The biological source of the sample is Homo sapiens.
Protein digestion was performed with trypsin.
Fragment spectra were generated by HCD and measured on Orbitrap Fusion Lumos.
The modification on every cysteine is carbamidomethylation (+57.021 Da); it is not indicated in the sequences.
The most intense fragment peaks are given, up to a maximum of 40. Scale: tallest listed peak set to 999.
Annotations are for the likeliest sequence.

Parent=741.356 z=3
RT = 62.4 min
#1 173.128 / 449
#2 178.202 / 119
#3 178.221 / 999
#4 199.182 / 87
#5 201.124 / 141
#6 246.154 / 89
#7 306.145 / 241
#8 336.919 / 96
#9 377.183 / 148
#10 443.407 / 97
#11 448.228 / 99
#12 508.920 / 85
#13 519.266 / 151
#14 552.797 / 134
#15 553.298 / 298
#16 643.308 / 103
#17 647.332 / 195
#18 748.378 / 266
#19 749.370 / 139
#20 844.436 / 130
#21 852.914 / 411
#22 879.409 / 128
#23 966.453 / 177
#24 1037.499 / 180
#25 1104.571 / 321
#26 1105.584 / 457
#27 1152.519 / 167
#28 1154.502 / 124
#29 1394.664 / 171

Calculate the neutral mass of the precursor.
A neutral mass of 2221.046 Da follows from (m/z − 1.00728) × 3.

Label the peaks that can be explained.
448.23 [y3 +LCR], 519.27 [y4 +A], 647.33 [y5 +Q], 748.38 [y6 +T], 879.41 [y7 +M], 966.45 [y8 +S], 1037.50 [y9 +A], 1152.52 [y10 +D], 1394.66 [y11 +K[GG]], 852.91 [y14++ +PNV], 201.12 [b2 +SL], 173.13 [a2]

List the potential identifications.
SLTTDPNVK[GG]DASMTQALCR
Confidence: 99%
Could also be: nothing close

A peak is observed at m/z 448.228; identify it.
The m/z 448.228 peak is y3, meaning the last 3 residues (LCR), charge 1+.